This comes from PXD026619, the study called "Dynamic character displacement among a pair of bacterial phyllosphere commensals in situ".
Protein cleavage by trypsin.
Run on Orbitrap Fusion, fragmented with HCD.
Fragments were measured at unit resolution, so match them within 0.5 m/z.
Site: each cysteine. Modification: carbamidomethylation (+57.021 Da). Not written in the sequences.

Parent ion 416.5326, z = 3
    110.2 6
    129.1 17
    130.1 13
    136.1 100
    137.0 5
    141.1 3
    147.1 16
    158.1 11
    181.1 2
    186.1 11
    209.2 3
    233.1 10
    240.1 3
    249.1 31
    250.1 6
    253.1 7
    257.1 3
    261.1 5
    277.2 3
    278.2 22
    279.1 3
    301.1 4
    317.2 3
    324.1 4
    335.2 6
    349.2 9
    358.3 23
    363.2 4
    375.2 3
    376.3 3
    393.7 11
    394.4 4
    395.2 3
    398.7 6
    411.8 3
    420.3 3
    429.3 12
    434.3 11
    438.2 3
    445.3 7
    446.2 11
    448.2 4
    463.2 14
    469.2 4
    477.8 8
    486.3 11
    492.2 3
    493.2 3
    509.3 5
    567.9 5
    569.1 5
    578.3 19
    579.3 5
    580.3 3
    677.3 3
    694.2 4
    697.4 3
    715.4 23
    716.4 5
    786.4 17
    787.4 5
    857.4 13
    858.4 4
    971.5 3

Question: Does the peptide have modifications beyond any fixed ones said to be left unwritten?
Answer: No, nothing to report.

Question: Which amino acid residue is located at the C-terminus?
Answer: That is lysine (K).

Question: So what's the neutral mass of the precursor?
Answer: 1246.576 Da; that is (m/z − 1.00728) times 3.

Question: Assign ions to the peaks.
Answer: 147.1: y1 +K, 278.2: y2 +M, 335.2: y3 +G, 463.2: y4 +Q, 578.3: y5 +D, 715.4: y6 +H, 358.3: y6++, 786.4: y7 +A, 857.4: y8 +A, 429.3: y8++, 971.5: y9 +N, 567.9: y10++ +Y, 277.2: b2 +LY, 129.1: y1-H2O, 317.2: y3-H2O, 446.2: y4-NH3, 349.2: y6-H2O++, 249.1: a2, 363.2: a3, 434.3: a4, 110.2: imm. H, 136.1: imm. Y, 579.3: y5 isotope, 716.4: y6 isotope, 787.4: y7 isotope, 858.4: y8 isotope

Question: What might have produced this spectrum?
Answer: LYNAAHDQGMK, confident

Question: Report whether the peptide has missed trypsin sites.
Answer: None present.

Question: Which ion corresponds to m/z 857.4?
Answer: At m/z 857.4: y8, corresponding to the last 8 residues (AAHDQGMK), charge 1+.